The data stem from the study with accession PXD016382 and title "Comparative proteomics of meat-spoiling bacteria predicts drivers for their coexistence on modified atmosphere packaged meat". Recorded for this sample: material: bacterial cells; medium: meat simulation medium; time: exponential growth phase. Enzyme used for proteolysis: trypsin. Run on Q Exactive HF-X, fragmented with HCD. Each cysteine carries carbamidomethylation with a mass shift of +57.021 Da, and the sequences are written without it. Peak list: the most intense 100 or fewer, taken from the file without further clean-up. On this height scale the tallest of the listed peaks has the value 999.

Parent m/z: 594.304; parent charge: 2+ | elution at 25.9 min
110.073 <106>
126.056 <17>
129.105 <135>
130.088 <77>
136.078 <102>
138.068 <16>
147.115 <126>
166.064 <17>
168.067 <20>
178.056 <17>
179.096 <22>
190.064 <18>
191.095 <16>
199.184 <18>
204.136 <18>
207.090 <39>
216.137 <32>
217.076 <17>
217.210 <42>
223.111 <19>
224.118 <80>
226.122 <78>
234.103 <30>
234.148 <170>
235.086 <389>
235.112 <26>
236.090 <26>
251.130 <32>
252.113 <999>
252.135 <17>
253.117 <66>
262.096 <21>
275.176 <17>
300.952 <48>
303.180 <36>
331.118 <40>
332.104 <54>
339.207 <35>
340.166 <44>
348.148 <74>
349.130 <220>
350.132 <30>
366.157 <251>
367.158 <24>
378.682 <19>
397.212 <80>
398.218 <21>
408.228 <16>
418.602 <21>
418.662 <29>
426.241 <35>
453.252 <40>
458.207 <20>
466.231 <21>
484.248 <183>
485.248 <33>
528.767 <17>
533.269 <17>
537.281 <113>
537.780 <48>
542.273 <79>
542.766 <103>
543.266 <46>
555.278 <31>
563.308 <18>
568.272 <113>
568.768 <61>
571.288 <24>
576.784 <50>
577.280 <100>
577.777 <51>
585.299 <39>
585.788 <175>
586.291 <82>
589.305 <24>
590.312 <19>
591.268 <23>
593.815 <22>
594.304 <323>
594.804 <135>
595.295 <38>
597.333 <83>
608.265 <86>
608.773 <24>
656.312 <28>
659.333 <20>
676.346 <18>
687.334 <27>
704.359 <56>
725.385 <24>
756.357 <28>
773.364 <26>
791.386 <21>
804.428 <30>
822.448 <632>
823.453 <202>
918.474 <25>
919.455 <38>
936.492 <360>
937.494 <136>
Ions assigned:
m/z 252.113: b2
m/z 822.448: y7
m/z 235.086: b2-NH3
m/z 936.492: y8
m/z 594.304: parent(2+)
m/z 366.157: b3
m/z 349.130: b3-NH3
m/z 823.453: y7+i
m/z 484.248: y4
m/z 585.788: parent-NH3(2+)
m/z 234.148: y2
m/z 937.494: y8+i
m/z 594.804: parent(2+)+i
m/z 129.105: y1-H2O
m/z 147.115: y1
m/z 537.281: y9(2+)
m/z 110.073: imm H
m/z 136.078: imm Y
m/z 597.333: y5
m/z 586.291: parent-NH3(2+)+i
m/z 224.118: a2
m/z 397.212: y3
m/z 226.122: internal-PQ
m/z 130.088: y1-NH3
m/z 348.148: b3-H2O
m/z 253.117: b2+i
m/z 704.359: b6
m/z 537.780: y9(2+)+i
m/z 340.166: internal-NPQ
m/z 453.252: internal-NPQI
m/z 585.299: parent-H2O(2+)
m/z 426.241: internal-PQIS
m/z 339.207: internal-PQI
m/z 485.248: y4+i
m/z 216.137: y2-H2O
m/z 350.132: b3-NH3+i
m/z 234.103: b2-H2O
m/z 687.334: b6-NH3
m/z 236.090: b2-NH3+i
m/z 918.474: y8-H2O
m/z 367.158: b3+i
m/z 589.305: internal-PQISY
m/z 591.268: b5
m/z 466.231: y4-H2O
m/z 398.218: y3+i
m/z 791.386: b7
m/z 590.312: internal-PQISY+i
m/z 528.767: y9-NH3(2+)
Candidates, best first: {"NHNPQISYSK": "99%"}
Calculated mass: 1186.5731 Da
Explained intensity: 77%
Backbone bonds with an ion: 8 of 9
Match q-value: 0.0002
Neutral mass: 1186.593 Da
Residues the ladder does not order: P4-Q5